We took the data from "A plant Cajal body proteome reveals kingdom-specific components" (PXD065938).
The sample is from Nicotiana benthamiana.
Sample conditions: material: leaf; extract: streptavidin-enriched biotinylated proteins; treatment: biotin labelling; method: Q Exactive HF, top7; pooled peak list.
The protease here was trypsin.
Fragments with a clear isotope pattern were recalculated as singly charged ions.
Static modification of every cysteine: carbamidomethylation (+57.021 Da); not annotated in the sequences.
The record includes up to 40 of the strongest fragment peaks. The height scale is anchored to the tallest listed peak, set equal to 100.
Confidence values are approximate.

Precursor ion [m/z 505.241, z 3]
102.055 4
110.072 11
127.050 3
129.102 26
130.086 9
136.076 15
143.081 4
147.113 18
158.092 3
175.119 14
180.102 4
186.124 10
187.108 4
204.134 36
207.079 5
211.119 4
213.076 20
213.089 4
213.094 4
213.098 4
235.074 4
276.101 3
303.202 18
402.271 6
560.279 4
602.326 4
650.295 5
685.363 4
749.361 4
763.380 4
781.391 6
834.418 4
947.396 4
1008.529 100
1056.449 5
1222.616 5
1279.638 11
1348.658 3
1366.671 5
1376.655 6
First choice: M(ox)SGGDHIH(ox)SGTVVGK
Reliability: 0.35
Lower-ranked matches: M(ox)SGGDH(ox)IHSGTVVGK - 0.35; another sequence or form - 0.30
The site of the modification is ambiguous.
Fragment annotation (top candidate):
110.072 → H immonium
129.102 → y1-18
130.086 → y1-17
147.113 → y1
186.124 → y2-18
187.108 → y2-17
204.134 → y2
207.079 → a2
235.074 → b2
303.202 → y3
402.271 → y4
947.396 → b10-64
1222.616 → y12
1279.638 → y13
1348.658 → y14-18
1366.671 → y14